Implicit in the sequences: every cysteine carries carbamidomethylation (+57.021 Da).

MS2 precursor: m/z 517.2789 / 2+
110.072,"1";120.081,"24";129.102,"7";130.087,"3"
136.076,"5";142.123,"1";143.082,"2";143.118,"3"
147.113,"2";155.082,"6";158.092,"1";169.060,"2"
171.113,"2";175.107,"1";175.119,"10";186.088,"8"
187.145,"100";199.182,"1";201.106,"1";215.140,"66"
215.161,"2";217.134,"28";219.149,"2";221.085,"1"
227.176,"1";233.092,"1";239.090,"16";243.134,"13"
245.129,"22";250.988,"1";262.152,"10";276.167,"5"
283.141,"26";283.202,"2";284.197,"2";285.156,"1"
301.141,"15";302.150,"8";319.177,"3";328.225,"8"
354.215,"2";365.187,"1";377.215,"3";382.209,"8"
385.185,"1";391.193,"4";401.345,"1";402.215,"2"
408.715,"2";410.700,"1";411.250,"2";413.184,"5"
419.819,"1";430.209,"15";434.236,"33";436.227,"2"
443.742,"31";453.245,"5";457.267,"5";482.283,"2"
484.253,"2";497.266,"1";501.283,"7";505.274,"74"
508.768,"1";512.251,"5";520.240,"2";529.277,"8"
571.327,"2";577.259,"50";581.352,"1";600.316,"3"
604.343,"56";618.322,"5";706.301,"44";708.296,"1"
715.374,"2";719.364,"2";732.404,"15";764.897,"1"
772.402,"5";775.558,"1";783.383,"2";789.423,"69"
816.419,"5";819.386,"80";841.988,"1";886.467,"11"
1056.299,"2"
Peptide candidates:
#1 FPGQVAGTTR, strong
Modified residues: none | Formula: C45H72N14O14 | Calculated monoisotopic mass: 1032.5352 Da | Mass error: +7.7 ppm | Intensity explained: 49% | Order not fixed by the main ion series: none
Assignments: 505.274 y5, 789.423 y8, 604.343 y6, 434.236 y4, 443.742 y9++, 217.134 a2, 283.141 internal-PGQ, 120.081 immonium F, 245.129 b2, 430.209 b4, 732.404 y7, 175.119 y1, 382.209 internal-PGQV, 302.150 b3, 186.088 internal-GQ, 529.277 b5, 501.283 a5, 155.082 internal-PG, 772.402 y8-NH3, 276.167 y2, 512.251 b5-NH3, 453.245 internal-PGQVA, 413.184 b4-NH3, 600.316 b6, 377.215 y3, 143.118 internal-VA-CO, 171.113 internal-VA, 402.215 a4, 715.374 y7-NH3, 285.156 internal-GQV, 158.092 y1-NH3, 508.768 p-NH3++

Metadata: organism=Homo sapiens. Ions fragmented via HCD.